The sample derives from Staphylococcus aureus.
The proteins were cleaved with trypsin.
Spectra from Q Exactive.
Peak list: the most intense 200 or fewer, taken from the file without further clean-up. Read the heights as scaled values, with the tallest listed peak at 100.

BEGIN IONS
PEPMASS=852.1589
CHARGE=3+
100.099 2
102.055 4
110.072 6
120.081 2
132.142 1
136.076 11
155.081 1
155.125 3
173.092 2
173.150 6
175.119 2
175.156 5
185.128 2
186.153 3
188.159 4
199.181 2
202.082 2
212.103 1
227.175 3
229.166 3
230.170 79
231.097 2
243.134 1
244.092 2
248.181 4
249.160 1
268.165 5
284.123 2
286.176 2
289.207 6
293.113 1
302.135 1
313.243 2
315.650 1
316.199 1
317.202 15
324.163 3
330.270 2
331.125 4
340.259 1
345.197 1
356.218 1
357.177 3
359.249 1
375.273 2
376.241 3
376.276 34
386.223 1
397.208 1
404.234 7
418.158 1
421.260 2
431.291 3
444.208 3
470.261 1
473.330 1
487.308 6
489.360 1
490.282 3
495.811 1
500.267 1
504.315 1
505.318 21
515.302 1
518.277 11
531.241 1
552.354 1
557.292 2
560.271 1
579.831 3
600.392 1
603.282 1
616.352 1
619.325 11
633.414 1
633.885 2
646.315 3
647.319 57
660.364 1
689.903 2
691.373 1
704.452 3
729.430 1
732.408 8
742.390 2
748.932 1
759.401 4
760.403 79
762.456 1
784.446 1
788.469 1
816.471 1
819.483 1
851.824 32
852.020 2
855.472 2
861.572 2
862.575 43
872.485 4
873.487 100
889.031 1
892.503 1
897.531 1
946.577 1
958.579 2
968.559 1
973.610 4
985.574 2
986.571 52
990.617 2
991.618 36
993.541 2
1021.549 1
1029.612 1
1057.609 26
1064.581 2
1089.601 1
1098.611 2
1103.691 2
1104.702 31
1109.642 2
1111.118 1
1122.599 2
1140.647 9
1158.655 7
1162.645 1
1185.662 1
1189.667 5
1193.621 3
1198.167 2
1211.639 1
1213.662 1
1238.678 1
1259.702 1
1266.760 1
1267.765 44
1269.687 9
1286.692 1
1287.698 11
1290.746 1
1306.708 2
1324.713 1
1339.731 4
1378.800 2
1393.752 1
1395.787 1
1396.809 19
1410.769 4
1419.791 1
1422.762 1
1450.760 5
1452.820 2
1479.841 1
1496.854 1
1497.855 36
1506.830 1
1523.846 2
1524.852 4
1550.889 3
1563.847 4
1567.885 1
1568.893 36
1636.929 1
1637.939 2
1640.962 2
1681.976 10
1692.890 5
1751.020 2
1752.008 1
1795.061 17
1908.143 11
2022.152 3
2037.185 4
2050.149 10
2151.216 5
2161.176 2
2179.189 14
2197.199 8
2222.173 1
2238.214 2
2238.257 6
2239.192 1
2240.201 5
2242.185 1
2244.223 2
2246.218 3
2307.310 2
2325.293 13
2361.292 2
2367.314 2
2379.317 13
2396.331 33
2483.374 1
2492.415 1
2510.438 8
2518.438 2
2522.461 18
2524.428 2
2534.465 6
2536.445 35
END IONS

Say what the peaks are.
y1 +K(tmt) (376.276); y2 +E (505.318); y3 +K(tmt) (862.575); y4 +E (991.618); y5 +L (1104.702); y6 +Y (1267.765); y7 +E (1396.809); y8 +T (1497.855); y9 +A (1568.893); y10 +L (1681.976); y11 +L (1795.061); y12 +L (1908.143); y13 +E (2037.185); y14 +N (2151.216); y15 +S (2238.257); b1 +(tmt)-S (317.202); b2 +S (404.234); b3 +N (518.277); b4 +E (647.319); b5 +L (760.403); b6 +L (873.487); b7 +L (986.571); b8 +A (1057.609); b9 +T (1158.655); b10 +E (1287.698); b11 +Y (1450.760); b12 +L (1563.847); b13 +E (1692.890); b14 +K(tmt) (2050.149); b15 +E (2179.189); y1-NH3 (359.249); y2-H2O (487.308); y4-H2O (973.610); y7-H2O (1378.800); y7-H2O++ (689.903); y8-H2O (1479.841); y9-H2O (1550.889); y11-H2O++ (889.031); y15-NH3++ (1111.118); b2-H2O (386.223); b3-H2O (500.267); b5-H2O (742.390); b6-H2O (855.472); b7-H2O (968.559); b9-H2O (1140.647); b10-H2O (1269.687); b15-H2O (2161.176); a1 (289.207); a2 (376.241); a3 (490.282); a4 (619.325); a5 (732.408); a7 (958.579); a8 (1029.612); a10 (1259.702); a11 (1422.762); a14 (2022.152); int. AT-H2O (155.081); int. AT (173.092); int. LA (185.128); int. LL-CO (199.181); int. SN (202.082); int. LL (227.175); int. TE (231.097); int. EL (243.134); int. NE (244.092); int. LAT-H2O (268.165); int. ATE-H2O (284.123); int. LAT (286.176); int. EY (293.113); int. ATE (302.135); int. SNE (331.125); int. LLL (340.259); int. ELL (356.218); int. NEL (357.177); int. SNEL (444.208); int. NELL (470.261); int. LEK(tmt) (600.392); int. EK(tmt)E (616.352); int. LEK(tmt)E (729.430); immonium E (102.055); immonium Y (136.076); intact tag (230.170)

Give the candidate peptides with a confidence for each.
  (tmt)-SSNELLLATEYLEK(tmt)EK(tmt), 99%

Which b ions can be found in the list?
b1, b2, b3, b4, b5, b6, b7, b8, b9, b10, b11, b12, b13, b14 and b15.

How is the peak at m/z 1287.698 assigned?
Ion b10 is the peak at m/z 1287.698: the first 10 residues (SSNELLLATE), charge 1+.

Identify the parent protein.
Transcription termination/antitermination protein NusA (nusA, A0A6G4QKM0), residues 2 to 17; the same sequence is also encoded elsewhere (other genes: 1).